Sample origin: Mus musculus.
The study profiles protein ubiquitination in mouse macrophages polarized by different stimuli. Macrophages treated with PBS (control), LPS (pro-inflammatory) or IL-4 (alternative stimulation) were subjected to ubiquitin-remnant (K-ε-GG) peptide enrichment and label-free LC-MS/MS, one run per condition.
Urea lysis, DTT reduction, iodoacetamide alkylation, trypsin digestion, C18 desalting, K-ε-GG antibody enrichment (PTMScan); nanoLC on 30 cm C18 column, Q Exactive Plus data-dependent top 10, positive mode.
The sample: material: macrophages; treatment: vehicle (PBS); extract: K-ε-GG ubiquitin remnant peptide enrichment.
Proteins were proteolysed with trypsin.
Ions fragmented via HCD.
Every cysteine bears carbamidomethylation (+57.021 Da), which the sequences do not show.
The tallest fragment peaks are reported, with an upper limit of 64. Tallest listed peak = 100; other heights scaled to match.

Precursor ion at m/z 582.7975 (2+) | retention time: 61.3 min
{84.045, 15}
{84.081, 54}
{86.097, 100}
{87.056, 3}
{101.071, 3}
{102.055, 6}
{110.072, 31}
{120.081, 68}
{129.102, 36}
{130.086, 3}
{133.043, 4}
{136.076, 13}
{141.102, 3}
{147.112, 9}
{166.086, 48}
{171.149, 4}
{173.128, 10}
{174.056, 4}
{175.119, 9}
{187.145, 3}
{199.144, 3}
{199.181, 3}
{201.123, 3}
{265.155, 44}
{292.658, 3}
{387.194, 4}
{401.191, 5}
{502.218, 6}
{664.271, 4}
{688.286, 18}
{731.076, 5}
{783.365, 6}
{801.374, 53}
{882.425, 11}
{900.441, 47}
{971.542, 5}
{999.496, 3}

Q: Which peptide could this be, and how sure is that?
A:
#1 GK(gg)SDADLVVF (confidence 0.99)

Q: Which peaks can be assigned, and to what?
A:
| m/z | ion |
|---|---|
| 86.097 | imm(L/I) |
| 120.081 | imm(F) |
| 166.086 | y1 |
| 171.149 | VV-CO internal |
| 199.144 | VV internal |
| 265.155 | y2 |
| 387.194 | b3 |
| 401.191 | b7 2+ |
| 502.218 | b4 |
| 688.286 | b6 |
| 783.365 | b7-H2O |
| 801.374 | b7 |
| 882.425 | b8-H2O |
| 900.441 | b8 |

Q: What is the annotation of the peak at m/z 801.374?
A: The signal at m/z 801.374 corresponds to b7, namely the first 7 residues (GKSDADL), charge 1+.

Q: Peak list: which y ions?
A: y1 and y2.

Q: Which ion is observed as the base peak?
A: It is imm(L/I) at m/z 86.097: the immonium ion of leucine or isoleucine.

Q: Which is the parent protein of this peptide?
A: 2'-5'-oligoadenylate synthase 1A (Oas1a, P11928), residues 73 to 82 (other genes whose proteins hold it: 1).